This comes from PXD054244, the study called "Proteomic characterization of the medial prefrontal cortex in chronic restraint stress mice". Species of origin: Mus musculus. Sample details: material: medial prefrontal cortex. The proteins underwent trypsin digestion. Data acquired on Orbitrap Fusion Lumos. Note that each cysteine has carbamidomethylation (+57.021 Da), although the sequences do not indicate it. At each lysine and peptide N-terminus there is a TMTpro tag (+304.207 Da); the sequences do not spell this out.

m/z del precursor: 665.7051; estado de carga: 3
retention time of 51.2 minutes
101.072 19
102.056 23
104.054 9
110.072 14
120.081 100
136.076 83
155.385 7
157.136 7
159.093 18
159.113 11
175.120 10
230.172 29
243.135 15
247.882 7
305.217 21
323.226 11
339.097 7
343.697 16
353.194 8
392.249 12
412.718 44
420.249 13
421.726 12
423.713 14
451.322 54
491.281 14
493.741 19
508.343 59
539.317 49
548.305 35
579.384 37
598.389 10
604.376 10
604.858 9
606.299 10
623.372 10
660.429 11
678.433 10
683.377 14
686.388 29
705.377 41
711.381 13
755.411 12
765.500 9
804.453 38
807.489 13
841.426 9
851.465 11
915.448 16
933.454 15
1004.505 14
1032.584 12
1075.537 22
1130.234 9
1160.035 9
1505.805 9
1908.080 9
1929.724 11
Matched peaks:
451.322: y1
508.343: y2
579.384: y3
807.489: y5
392.249: b1
539.317: b2
686.388: b3
933.454: b5
1004.505: b6
1075.537: b7
915.448: b5-H2O
102.056: E immonium
120.081: F immonium
305.217: intact tag
Proposed peptide: SFFCSAALEVAGK - 0.99
Precursor error: +7.1 ppm | Bond coverage: 10 of 12 | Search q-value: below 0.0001 | Species: Mus musculus | Measured neutral mass: 1994.093 Da